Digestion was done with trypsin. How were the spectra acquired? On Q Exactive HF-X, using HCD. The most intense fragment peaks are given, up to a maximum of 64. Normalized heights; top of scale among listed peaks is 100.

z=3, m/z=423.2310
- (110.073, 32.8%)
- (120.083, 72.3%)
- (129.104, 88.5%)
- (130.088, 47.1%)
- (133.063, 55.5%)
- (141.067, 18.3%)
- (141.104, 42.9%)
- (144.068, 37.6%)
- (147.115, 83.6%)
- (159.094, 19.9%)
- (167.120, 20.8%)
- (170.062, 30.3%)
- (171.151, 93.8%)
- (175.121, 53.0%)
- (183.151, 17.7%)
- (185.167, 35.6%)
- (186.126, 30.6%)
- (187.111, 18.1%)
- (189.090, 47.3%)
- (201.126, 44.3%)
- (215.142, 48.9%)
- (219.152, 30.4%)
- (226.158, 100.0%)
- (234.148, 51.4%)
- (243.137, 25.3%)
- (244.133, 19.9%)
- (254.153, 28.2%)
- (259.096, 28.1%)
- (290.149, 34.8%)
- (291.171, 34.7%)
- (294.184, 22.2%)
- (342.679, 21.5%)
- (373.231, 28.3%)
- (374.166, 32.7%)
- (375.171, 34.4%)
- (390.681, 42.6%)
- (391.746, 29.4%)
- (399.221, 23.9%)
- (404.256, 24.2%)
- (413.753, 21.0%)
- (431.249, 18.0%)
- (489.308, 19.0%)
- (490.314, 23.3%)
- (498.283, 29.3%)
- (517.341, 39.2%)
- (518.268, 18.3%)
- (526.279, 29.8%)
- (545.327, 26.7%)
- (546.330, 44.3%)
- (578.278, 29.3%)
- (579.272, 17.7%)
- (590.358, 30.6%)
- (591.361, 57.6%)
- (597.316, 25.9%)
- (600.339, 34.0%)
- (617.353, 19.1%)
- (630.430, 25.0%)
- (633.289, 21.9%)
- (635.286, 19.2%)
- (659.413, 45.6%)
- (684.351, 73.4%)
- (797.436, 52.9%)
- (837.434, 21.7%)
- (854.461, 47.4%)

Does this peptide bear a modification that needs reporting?
None to report.

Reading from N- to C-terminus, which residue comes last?
Arginine (R).

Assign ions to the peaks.
110.073 = Imm-H; 175.121 = y1; 215.142 = a2; 243.137 = b2; 290.149 = y2; 342.679 = y6^2; 399.221 = y7^2; 526.279 = y4; 597.316 = y5; 684.351 = y6; 797.436 = y7

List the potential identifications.
- IEEVLSAHVDR (prob. 0.99)

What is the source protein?
ABC transporter ATP-binding protein (KIJ12_00210, A0A9Q3XS70, Leuconostoc gasicomitatum), residues 206 to 216; number of other genes with the same peptide: 1.